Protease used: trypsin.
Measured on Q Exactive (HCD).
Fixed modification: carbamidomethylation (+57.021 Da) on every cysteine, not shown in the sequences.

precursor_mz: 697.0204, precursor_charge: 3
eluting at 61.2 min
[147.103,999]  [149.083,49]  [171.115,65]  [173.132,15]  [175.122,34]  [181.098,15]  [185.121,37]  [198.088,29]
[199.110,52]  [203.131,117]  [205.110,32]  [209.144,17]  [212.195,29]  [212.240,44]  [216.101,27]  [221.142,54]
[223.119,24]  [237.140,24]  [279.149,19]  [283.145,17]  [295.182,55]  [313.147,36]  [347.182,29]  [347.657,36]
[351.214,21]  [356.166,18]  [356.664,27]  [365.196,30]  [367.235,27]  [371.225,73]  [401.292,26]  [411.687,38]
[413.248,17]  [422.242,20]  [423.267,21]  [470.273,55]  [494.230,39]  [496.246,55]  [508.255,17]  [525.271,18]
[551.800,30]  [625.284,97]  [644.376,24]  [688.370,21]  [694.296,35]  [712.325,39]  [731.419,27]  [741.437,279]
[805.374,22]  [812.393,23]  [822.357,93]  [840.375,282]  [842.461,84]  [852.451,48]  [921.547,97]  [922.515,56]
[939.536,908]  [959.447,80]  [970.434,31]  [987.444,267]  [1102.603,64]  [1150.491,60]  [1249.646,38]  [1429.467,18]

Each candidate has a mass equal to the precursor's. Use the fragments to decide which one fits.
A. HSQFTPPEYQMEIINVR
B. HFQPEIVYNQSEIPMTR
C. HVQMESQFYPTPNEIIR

C, HVQMESQFYPTPNEIIR. The b and y ions that match come to 1 for A, 1 for B and 17 for C.

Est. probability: 0.99
Labelled peaks: 171.12 [int. PT-CO], 175.12 [y1], 181.10 [int. PT-H2O], 198.09 [int. SQ-H2O], 199.11 [int. PT], 209.14 [a2], 216.10 [int. SQ], 237.14 [b2], 313.15 [b5++], 347.18 [b3-H2O], 347.66 [b6-H2O++], 356.66 [b6++], 365.20 [b3], 371.23 [y6++], 401.29 [y3], 411.69 [b7-H2O++], 470.27 [y8++], 494.23 [b8++], 496.25 [b4], 551.80 [y9++], 625.28 [b5], 644.38 [y5], 694.30 [b6-H2O], 712.33 [b6], 741.44 [y6], 822.36 [b7-H2O], 840.38 [b7], 922.52 [y8-NH3], 939.54 [y8], 959.45 [a8], 970.43 [b8-NH3], 987.44 [b8], 1102.60 [y9], 1150.49 [b9], 1249.65 [y10]